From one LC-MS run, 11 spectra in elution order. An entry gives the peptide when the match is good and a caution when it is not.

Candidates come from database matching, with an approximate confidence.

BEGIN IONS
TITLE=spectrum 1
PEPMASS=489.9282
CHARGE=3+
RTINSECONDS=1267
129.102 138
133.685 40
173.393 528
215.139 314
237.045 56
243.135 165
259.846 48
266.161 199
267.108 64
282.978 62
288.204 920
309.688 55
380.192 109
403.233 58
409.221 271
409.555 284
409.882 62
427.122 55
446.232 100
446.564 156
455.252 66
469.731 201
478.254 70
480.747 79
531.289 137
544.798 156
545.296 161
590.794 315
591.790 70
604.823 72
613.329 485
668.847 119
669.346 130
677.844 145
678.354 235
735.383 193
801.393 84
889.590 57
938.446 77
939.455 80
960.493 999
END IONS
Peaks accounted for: a2 (215.139), b2 (243.135), internal HK (266.161), internal EH (267.108), y2 (288.204), b3 (380.192), y3 (403.233), y10^3+ (409.221), y10^3+ M+1 (409.555), y8^2+ (480.747), y4 (531.289), y9^2+ (544.798), y9^2+ M+1 (545.296), b10^2+ (590.794), y10-NH3^2+ (604.823), y10^2+ (613.329), y11-H2O^2+ (668.847), y11-NH3^2+ (669.346), y11^2+ (677.844), y5 (678.354), y6 (735.383), y8 (960.493)
Peptide: LEHKPQGFQDLR (99%)
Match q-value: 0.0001

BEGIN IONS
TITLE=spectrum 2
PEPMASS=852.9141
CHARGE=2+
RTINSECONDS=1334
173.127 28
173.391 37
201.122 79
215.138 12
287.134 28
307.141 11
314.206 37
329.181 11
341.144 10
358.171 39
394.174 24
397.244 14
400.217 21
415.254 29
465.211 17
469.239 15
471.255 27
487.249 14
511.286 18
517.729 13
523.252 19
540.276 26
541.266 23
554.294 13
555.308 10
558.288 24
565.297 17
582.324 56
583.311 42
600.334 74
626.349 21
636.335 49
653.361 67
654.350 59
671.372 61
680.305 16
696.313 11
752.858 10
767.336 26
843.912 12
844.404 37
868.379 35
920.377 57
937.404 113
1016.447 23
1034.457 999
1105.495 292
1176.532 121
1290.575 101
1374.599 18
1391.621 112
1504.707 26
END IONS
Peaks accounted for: a2 (173.127), b2 (201.122), y12^2+ (752.858), precursor-H2O^2+ (843.912), precursor-NH3^2+ (844.404), b12 (1374.599), y12 (1504.707)
Peptide: VTSQGENYWAHTRR (60%)

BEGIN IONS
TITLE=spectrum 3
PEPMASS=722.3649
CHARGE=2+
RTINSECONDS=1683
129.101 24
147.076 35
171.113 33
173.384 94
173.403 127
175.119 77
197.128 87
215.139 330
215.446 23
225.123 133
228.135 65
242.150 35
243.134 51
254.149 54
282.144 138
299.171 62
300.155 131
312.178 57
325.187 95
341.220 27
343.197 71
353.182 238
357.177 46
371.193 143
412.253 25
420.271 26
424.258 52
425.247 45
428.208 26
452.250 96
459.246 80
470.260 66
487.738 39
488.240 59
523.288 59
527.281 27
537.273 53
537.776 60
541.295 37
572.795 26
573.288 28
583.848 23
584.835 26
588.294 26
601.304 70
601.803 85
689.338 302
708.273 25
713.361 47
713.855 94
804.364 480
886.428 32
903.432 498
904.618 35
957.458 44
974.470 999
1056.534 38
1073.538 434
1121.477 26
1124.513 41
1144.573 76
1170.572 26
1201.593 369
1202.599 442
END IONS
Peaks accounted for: internal IG (171.113), y1 (175.119), a2 (215.139), b2-H2O (225.123), internal GAV (228.135), internal IGA (242.150), b2 (243.134), b3-H2O (282.144), internal GAVA (299.171), b3 (300.155), y2 (312.178), internal IGAV (341.220), a4 (343.197), b4-H2O (353.182), b4 (371.193), b5-H2O (452.250), y3 (459.246), b5 (470.260), y8^2+ (487.738), b6-H2O (523.288), y9^2+ (537.273), y9^2+ M+1 (537.776), b6 (541.295), y10^2+ (572.795), y4 (588.294), y11^2+ (601.304), y11^2+ M+1 (601.803), y5 (689.338), precursor-H2O^2+ (713.361), precursor-NH3^2+ (713.855), y6 (804.364), y7 (903.432), y8 (974.470), y9 (1073.538), y10 (1144.573), y11 (1201.593), y11 M+1 (1202.599)
Peptide: EIGAVAVDTEFHR (99%)
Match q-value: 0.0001

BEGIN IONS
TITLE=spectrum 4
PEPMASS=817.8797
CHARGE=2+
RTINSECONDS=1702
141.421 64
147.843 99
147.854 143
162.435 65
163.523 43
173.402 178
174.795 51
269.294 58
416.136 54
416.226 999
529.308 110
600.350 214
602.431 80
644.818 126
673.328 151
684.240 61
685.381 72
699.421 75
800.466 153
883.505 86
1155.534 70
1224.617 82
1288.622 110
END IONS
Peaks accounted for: y4 (416.226), y5 (529.308), y6 (600.350), y12^2+ (644.818), y13^2+ (673.328), y7 (699.421), y8 (800.466), y9-CH4SO (883.505), b12-CH4SO (1155.534), y12 (1288.622)
Peptide: TGMGPDEM(ox)TVAIPGSR (90%)
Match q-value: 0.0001

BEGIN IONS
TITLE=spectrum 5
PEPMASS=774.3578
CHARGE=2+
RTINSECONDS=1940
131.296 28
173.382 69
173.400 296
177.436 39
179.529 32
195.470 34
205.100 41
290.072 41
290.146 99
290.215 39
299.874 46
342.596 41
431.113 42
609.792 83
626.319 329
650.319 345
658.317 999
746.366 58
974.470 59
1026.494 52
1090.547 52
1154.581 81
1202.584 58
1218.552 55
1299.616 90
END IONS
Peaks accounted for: a2 (205.100), y2 (290.146), y10^2+ (609.792), y11^2+ (658.317), y6 (746.366), y8 (974.470), y10 (1218.552)
Peptide: TMPPM(ox)VEVELDDR (80%); else TM(ox)PPMVEVELDDR (10%)
These differ only in where the modification sits.

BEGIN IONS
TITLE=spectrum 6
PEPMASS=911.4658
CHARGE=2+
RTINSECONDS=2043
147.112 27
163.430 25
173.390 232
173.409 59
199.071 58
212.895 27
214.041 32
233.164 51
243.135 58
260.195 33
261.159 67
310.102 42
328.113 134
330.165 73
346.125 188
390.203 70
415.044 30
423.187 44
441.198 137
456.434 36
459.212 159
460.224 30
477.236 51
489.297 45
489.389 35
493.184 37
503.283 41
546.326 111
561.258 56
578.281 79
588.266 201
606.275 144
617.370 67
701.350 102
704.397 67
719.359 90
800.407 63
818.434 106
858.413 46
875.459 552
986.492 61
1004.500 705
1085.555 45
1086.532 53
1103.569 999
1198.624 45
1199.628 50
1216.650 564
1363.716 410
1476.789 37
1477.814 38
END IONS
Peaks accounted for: y1 (147.112), b2-H2O (199.071), internal LF-CO (233.164), internal EL (243.135), y2 (260.195), internal LF (261.159), b3-H2O (328.113), internal SEL (330.165), b3 (346.125), internal ELF (390.203), b4-H2O (441.198), b4 (459.212), internal SELF (477.236), y5 (489.297), internal ELFI (503.283), y6 (546.326), a5 (578.281), b5-H2O (588.266), b5 (606.275), y7 (617.370), b6-H2O (701.350), y8 (704.397), b6 (719.359), b7-H2O (800.407), b7 (818.434), y10 (875.459), b9-H2O (986.492), b9 (1004.500), y12-H2O (1085.555), y12-NH3 (1086.532), y12 (1103.569), y13-H2O (1198.624), y13-NH3 (1199.628), y13 (1216.650), y14 (1363.716), y15 (1476.789)
Peptide: ESELFIVEGNSAGGTAIK (99%)
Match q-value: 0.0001

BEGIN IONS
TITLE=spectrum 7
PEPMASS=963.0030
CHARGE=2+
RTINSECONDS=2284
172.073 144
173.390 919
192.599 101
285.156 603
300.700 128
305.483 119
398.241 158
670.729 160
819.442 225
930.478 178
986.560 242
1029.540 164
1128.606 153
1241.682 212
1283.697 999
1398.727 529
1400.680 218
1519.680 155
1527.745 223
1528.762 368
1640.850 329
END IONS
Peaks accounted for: b2 (172.073), b3 (285.156), b4 (398.241), y10 (986.560), y13 (1283.697), y14 (1398.727), y16 (1640.850)
Peptide: NGILEDPAESELIAAGAVR (90%)
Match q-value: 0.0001

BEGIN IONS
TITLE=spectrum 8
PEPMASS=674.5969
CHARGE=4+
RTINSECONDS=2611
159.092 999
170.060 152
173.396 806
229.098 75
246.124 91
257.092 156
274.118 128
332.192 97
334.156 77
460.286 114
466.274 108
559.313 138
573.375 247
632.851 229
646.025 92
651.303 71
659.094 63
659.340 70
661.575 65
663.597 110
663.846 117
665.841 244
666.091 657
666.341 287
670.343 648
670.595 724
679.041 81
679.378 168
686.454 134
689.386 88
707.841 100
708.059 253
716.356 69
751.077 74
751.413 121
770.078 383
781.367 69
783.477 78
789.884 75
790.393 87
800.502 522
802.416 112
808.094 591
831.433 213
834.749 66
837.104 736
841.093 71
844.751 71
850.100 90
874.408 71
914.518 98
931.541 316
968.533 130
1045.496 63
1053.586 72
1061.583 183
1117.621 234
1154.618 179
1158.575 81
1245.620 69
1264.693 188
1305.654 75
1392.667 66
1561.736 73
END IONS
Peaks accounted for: immonium W (159.092), a2 (246.124), b2 (274.118), y3 (332.192), internal FW (334.156), y4 (460.286), y8^2+ (466.274), y9^2+ (559.313), y5 (573.375), y10^2+ (632.851), y16^3+ (646.025), b12-NH3^2+ (651.303), precursor-NH3^4+ (670.343), precursor-NH3^4+ M+1 (670.595), y17^3+ (679.041), y17^3+ M+1 (679.378), y6 (686.454), y11^2+ (689.386), b13-NH3^2+ (707.841), y18^3+ (708.059), b13^2+ (716.356), y19^3+ (751.077), y19^3+ M+1 (751.413), y20^3+ (770.078), b14-NH3^2+ (781.367), y7-NH3 (783.477), b14^2+ (789.884), b14^2+ M+1 (790.393), y7 (800.502), y21^3+ (808.094), y22^3+ (837.104), b15-NH3^2+ (874.408), y8-NH3 (914.518), y8 (931.541), y16^2+ (968.533), y18^2+ (1061.583), y9 (1117.621), y20^2+ (1154.618), y10 (1264.693), b14-NH3 (1561.736)
Peptide: WSNGESVTSRDVIFWMNLLKANK (99%)
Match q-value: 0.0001

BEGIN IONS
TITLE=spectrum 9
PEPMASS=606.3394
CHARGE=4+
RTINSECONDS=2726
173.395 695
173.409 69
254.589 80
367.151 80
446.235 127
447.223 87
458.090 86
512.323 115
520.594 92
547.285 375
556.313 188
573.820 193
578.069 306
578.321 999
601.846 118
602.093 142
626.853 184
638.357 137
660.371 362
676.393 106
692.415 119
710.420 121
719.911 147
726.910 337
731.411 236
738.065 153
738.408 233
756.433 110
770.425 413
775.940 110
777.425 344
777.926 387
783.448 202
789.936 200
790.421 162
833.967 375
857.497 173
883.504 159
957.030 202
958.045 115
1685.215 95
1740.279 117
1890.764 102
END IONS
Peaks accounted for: y4 (446.235), internal DALF (447.223), y5 (547.285), y15^3+ (556.313), y21^4+ (578.069), precursor-H2O^4+ (601.846), precursor-NH3^4+ (602.093), y17^3+ (638.357), y6 (660.371), y13^2+ (719.911), y7 (731.411), y20^3+ (738.065), b7 (756.433), y21^3+ (770.425), y14^2+ (777.425), y14^2+ M+1 (777.926), b14^2+ (789.936), y15^2+ (833.967), y16^2+ (883.504), y17^2+ (957.030)
Peptide: LPDALFVIDTVKEHLALTEAAR (99%)
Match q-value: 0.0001

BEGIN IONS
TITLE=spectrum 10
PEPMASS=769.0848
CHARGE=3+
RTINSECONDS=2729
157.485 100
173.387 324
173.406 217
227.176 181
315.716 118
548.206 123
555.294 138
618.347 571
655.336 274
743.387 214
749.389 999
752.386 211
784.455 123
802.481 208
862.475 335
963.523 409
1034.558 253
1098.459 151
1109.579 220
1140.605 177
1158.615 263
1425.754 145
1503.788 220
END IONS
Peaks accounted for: b2 (227.176), y6 (618.347), y15-H2O^2+ (743.387), y7 (749.389), y15^2+ (752.386), b7-H2O (784.455), b7 (802.481), y8 (862.475), y9 (963.523), y10 (1034.558), b11-H2O (1140.605), b11 (1158.615), b14-H2O (1425.754), y15 (1503.788)
Peptide: ILTTIIM(ox)PDSGLATIMGVDVTK (90%)
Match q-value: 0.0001

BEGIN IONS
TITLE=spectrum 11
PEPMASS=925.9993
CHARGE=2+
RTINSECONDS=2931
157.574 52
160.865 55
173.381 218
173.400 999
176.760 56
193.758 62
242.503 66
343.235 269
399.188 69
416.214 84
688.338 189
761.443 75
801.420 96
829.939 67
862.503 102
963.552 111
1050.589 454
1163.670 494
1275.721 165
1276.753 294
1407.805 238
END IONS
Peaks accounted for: y3 (343.235), b7 (688.338), b8 (801.420), y8 (862.503), y9 (963.552), y10 (1050.589), y11 (1163.670), y12 (1276.753), y13 (1407.805)
Peptide: GSDALMLISTTFSALPVK (90%)
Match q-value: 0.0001

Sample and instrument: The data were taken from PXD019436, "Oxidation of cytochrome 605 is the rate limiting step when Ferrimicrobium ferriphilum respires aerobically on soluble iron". The sample comes from Ferrimicrobium acidiphilum DSM 19497. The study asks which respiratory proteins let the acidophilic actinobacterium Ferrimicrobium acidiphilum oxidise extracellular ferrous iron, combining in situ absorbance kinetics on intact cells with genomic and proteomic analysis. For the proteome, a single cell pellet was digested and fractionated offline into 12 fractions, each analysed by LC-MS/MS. Recorded for this sample: run type: fraction series; strain: DSM 19497; material: cells; fraction: basic reverse phase fraction 06. Digested with trypsin. Spectra were recorded on Orbitrap Fusion using HCD fragmentation.